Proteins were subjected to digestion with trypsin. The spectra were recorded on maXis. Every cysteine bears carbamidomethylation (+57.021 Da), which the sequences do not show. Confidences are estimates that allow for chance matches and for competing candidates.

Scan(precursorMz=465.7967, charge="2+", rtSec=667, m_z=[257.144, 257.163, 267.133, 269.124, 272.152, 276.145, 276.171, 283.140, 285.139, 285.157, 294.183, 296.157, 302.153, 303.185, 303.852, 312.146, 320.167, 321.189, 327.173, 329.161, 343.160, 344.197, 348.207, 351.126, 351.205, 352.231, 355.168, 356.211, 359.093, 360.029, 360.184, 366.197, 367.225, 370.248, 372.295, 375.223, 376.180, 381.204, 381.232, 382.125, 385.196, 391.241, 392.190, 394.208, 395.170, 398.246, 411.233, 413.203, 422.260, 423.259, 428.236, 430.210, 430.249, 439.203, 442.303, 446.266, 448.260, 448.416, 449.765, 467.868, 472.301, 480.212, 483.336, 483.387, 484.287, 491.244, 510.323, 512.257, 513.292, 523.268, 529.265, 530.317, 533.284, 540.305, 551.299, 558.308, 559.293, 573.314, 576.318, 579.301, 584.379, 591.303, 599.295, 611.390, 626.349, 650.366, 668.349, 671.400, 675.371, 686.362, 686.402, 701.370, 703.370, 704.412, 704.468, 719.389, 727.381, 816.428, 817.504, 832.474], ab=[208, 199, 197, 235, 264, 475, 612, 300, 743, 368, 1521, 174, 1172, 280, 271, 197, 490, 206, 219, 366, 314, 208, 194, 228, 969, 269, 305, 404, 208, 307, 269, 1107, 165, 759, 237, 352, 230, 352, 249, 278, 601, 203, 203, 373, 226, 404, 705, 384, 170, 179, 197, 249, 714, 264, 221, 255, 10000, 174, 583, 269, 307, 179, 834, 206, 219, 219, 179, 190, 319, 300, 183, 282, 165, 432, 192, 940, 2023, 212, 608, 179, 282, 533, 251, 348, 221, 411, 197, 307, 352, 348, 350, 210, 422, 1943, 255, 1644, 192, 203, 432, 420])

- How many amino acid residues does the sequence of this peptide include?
  Length: 8 residues.

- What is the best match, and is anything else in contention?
  #1 LLKQPGFK (99%)

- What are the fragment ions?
  y2 = 294.183, y3 = 351.205, y4 = 448.260, y5 = 576.318, y6 = 704.412, y7 = 817.504, b4 = 483.336, y2-H2O = 276.171, y4-H2O = 430.249, y5-NH3 = 559.293, y6-NH3++ = 344.197, int QPG = 283.140, int PGF = 302.153, int LKQ = 370.248, int QPGF = 430.210